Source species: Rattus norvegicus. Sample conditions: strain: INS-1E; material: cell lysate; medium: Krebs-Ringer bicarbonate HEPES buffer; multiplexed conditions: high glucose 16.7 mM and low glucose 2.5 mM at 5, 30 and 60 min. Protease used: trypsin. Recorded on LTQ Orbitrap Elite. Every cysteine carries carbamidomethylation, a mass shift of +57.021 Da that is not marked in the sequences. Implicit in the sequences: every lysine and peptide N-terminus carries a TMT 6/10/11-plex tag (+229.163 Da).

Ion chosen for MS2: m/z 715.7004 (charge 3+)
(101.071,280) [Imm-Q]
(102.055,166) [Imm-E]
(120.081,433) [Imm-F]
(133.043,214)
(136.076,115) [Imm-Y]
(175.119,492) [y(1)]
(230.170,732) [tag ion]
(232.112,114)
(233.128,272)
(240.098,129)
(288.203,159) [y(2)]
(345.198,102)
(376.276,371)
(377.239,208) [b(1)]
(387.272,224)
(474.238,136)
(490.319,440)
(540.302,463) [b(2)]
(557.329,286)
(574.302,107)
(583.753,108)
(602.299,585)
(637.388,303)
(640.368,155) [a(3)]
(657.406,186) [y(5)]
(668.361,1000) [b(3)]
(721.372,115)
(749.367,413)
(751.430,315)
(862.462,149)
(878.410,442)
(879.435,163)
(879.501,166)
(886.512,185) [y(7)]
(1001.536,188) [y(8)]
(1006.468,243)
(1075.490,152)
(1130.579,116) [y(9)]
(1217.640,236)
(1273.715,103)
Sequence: FYQPYSEDTQQQIIR
How sure: 99%
Mods: only the fixed ones
Chemical formula: C94[13C]4H146N23[15N]O30
Monoisotopic mass: 2144.0741 Da
Matched intensity: 45%
Bonds covered: 9 of 14
Protein match: Adaptor related protein complex 3 subunit sigma 1 (Ap3s1, G3V9Y9)
Position in protein: 19-33
Taxon: Rattus norvegicus